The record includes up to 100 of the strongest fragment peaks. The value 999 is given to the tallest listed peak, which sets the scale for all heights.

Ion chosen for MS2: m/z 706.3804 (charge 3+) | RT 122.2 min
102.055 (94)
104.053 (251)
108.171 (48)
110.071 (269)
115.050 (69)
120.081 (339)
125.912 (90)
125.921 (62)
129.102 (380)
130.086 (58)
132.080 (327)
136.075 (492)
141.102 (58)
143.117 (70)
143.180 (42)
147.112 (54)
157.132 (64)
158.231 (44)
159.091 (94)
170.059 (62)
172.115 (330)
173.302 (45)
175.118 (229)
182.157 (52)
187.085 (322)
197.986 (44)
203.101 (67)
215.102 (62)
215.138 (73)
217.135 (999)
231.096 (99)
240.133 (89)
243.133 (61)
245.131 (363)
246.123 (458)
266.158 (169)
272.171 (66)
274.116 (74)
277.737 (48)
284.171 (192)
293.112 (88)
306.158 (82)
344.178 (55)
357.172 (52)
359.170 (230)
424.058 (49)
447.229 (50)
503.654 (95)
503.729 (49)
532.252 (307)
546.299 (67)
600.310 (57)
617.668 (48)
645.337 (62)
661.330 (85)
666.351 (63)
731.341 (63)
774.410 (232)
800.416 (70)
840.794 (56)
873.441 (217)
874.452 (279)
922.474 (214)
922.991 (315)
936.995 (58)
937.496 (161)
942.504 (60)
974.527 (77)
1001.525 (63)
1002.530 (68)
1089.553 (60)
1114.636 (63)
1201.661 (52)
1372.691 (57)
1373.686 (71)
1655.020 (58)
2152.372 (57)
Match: MLTELEKALNSIIDVYHK
Estimated probability: 0.99
Mods: none
Elemental formula: C95H157N23O29S
Calculated monoisotopic mass: 2116.1238 Da
Mass error: -2.1 ppm
Matched intensity: 38%
From protein: Protein S100-A8 (S100A8, P05109)
Position in protein: 1-18
Measured neutral mass: 2116.119 Da
Annotation:
147.112 → y1 +K
284.171 → y2 +H
447.229 → y3 +Y
546.299 → y4 +V
661.330 → y5 +D
774.410 → y6 +I
974.527 → y8 +SI
1201.661 → y10 +LN
936.995 → y16++
245.131 → b2 +ML
129.102 → y1-H2O
130.086 → y1-NH3
266.158 → y2-H2O
217.135 → a2
344.178 → internal LTE
102.055 → immonium E
104.053 → immonium M
110.071 → immonium H
136.075 → immonium Y

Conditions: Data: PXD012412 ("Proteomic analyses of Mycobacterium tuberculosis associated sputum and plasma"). The study's record names Mycobacterium tuberculosis and Homo sapiens. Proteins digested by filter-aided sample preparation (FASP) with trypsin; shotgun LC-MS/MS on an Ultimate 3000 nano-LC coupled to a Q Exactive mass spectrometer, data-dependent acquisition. Peptides were generated by digestion with trypsin. Instrument: Q Exactive, HCD.